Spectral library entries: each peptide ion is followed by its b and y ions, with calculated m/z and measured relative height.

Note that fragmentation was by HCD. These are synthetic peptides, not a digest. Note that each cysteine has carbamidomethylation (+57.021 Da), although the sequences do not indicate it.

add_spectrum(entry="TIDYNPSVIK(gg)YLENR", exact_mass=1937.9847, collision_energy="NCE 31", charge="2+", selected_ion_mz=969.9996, moz=np.array([175.119, 215.139, 289.162, 330.166, 418.204, 493.229, 531.289, 607.272, 666.867, 694.352, 704.325, 723.889, 805.420, 862.934, 890.425, 919.476, 936.490, 1003.509, 1049.574, 1148.642, 1235.674, 1245.647, 1332.727, 1446.770, 1609.833, 1724.860]), intensity=np.array([5, 22, 16, 57, 17, 8, 14, 9, 31, 29, 2, 6, 2, 2, 3, 3, 31, 2, 37, 11, 13, 2, 100, 20, 4, 6]), ion=["y1", "b2", "y2", "b3", "y3", "b4", "y4", "b5", "y10^2", "y5", "b6", "y11^2", "y12^2", "y13^2", "b8", "y14^2", "y6", "b9", "y7", "y8", "y9", "b10", "y10", "y11", "y12", "y13"])

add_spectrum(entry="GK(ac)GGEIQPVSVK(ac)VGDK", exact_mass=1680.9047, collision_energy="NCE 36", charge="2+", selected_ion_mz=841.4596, moz=np.array([147.113, 228.134, 262.140, 285.156, 319.161, 342.177, 418.230, 471.220, 584.304, 588.335, 687.404, 712.362, 774.436, 873.504, 970.557, 1098.615, 1211.699, 1397.763, 1454.785]), intensity=np.array([8, 39, 6, 21, 32, 5, 37, 14, 8, 61, 16, 4, 40, 8, 100, 8, 10, 2, 7]), ion=["y1", "b2", "y2", "b3", "y3", "b4", "y4", "b5", "b6", "y5", "y6", "b7", "y7", "y8", "y9", "y10", "y11", "y13", "y14"])

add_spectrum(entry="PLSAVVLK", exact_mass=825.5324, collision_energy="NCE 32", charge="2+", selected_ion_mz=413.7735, moz=np.array([147.113, 211.144, 260.197, 298.176, 359.265, 369.213, 458.334, 468.282, 529.371, 567.350, 616.403, 729.487]), intensity=np.array([39, 31, 44, 12, 29, 22, 9, 33, 10, 10, 100, 54]), ion=["y1", "b2", "y2", "b3", "y3", "b4", "y4", "b5", "y5", "b6", "y6", "y7"])

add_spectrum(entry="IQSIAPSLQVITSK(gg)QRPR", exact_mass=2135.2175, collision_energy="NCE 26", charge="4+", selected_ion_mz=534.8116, moz=np.array([242.150, 329.182, 442.266, 442.925, 443.254, 493.778, 513.303, 541.981, 550.320, 565.660, 599.854, 663.884, 697.388, 720.426, 763.942, 810.472, 812.468, 847.987, 938.531]), intensity=np.array([15, 6, 3, 5, 6, 29, 16, 26, 82, 11, 100, 80, 17, 9, 6, 5, 24, 17, 9]), ion=["b2", "b3", "b4", "y10^3", "y6^2", "y7^2", "b5", "y13^3", "y8^2", "y14^3", "y9^2", "y10^2", "b7", "y11^2", "y12^2", "b8", "y13^2", "y14^2", "b9"])

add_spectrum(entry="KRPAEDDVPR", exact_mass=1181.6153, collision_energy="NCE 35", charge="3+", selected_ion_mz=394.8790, moz=np.array([175.119, 272.172, 285.203, 371.240, 486.267, 527.767, 601.294, 730.337, 812.390]), intensity=np.array([100, 80, 8, 32, 25, 14, 25, 7, 14]), ion=["y1", "y2", "b2", "y3", "y4", "y9^2", "y5", "y6", "b7"])

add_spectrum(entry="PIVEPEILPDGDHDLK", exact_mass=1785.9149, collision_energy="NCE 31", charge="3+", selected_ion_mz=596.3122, moz=np.array([147.113, 211.144, 260.197, 310.213, 342.669, 375.224, 400.183, 439.255, 448.709, 505.251, 512.283, 536.308, 627.310, 665.350, 674.841, 684.331, 778.435, 799.358, 845.438, 891.519, 896.411, 1009.495, 1122.579, 1348.674]), intensity=np.array([20, 19, 22, 9, 2, 2, 1, 41, 60, 7, 14, 4, 2, 61, 11, 17, 48, 12, 4, 4, 100, 8, 2, 2]), ion=["y1", "b2", "y2", "b3", "y6^2", "y3", "y7^2", "b4", "y8^2", "y9^2", "y4", "b5", "y5", "b6", "y12^2", "y6", "b7", "y7", "y15^2", "b8", "y8", "y9", "y10", "y12"])